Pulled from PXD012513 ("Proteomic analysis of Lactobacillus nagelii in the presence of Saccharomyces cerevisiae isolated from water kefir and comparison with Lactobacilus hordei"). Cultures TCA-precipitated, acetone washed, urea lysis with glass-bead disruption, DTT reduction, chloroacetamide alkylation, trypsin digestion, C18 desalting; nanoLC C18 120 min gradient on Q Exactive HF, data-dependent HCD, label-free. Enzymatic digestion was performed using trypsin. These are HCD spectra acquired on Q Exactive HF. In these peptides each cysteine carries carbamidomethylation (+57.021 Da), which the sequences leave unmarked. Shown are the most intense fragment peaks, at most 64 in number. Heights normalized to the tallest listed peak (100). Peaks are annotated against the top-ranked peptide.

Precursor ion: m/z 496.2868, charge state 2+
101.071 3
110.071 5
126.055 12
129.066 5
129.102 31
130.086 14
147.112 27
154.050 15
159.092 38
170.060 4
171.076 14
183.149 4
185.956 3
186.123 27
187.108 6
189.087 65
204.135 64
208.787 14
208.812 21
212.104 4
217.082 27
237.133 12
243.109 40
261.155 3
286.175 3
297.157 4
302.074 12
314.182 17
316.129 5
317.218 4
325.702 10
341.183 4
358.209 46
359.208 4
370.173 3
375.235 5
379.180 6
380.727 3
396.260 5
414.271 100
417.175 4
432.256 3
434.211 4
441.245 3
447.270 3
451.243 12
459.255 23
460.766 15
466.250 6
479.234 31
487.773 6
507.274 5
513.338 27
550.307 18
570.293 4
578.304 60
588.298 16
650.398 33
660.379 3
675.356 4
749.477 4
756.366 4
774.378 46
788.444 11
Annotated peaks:
- y4, 414.27
- y2, 204.14
- b6, 578.30
- b3, 243.11
- y6, 650.40
- y1-H2O, 129.10
- b5, 479.23
- y1, 147.11
- y2-H2O, 186.12
- y5, 513.34
- a6, 550.31
- y9 2+, 460.77
- y1-NH3, 130.09
- internal-VH, 237.13
- a5, 451.24
- b8, 788.44
- y6 2+, 325.70
- precursor-NH3 2+, 487.77
- y2-NH3, 187.11
- immonium H, 110.07
- y7 2+, 375.24
- y4-H2O, 396.26
- b2, 129.07
- y3, 317.22
- b7, 675.36
- y8 2+, 432.26
- internal-HVPI, 447.27
- a2, 101.07
Candidates:
- AGNVHVPIGK | 80%
- AGNVHVPLGK | 20%
These differ only by I and L, which have the same mass.
Observed mass: 990.559 Da
Likely also present: SEWETPNK, 2+, precursor 495.73. Ions: b2 217.08, y2 261.16, y3 358.21, y4 459.26, y5 588.30, y6 774.38